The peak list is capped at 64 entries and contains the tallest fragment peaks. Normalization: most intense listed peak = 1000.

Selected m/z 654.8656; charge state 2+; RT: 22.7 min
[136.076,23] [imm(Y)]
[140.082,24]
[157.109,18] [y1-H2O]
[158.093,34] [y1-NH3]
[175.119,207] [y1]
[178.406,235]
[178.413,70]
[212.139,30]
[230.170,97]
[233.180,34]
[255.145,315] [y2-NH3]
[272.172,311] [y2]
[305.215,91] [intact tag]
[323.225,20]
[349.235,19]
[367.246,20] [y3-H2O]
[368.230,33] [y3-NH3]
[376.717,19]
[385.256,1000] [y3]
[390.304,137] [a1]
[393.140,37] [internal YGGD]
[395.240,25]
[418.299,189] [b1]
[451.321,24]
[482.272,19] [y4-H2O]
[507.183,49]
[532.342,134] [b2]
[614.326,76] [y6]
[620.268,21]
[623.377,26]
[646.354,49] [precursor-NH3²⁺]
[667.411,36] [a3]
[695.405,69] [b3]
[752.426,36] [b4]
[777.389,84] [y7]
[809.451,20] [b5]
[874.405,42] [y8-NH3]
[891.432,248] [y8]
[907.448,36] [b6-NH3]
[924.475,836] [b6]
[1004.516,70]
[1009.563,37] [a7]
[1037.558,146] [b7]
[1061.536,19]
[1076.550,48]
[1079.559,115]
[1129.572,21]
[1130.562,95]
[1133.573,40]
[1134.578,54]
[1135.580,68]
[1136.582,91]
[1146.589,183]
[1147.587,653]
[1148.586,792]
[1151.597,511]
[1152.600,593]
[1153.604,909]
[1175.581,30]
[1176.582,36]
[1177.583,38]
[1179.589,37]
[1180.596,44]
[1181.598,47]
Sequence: [TMTpro]-INYGGDIPR
Conf.: very high, 99%
Elemental formula: C52[13C]7H94N14[15N]2O17 | Share of listed intensity explained: 45% | Bond coverage: 8 of 8 | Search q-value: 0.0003 | Source protein: SEC14-like protein 2 (SEC14L2, O76054) | Organism: Homo sapiens

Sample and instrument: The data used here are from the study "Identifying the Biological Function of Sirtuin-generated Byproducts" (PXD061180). The material is from Homo sapiens. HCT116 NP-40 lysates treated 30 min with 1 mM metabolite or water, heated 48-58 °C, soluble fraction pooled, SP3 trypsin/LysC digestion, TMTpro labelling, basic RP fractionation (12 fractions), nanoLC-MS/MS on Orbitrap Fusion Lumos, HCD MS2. Experimental condition: strain: HCT116; material: cell lysate; extract: soluble fraction after 48-58 °C heat gradient; multiplexed treatments: water control, O-acetyl-ADP-ribose, ADP-ribose, nicotinamide, NAD, AMP (1 mM each). Proteins were digested with trypsin. Mass spectrometer Orbitrap Fusion Lumos, fragmentation HCD.